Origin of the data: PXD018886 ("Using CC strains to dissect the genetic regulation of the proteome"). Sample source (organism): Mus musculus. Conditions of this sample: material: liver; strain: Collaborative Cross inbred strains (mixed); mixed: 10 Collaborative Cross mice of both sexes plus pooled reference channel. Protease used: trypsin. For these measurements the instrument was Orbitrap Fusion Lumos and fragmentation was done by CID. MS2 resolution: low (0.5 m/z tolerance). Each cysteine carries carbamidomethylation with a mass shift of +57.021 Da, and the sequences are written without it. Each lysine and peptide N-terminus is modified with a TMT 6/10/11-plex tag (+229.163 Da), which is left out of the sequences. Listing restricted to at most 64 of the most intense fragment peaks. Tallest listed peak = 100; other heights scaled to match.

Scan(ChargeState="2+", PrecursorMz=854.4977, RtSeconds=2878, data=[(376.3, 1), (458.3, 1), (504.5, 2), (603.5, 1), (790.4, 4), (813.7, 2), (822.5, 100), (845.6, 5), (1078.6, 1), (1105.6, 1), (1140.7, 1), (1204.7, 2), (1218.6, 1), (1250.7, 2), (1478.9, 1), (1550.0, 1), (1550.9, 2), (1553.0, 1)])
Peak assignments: 376.3 y1; 603.5 y3; 1105.6 b9; 1204.7 b10
ID: PVGM[Oxidation]GGTFIVQK, 0.90
Elemental formula: C72[13C]8H132N16[15N]2O20S | Mass error: +0.8 ppm | Matched intensity: 4% | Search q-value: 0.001 | Stretches of unproven order: P1-I9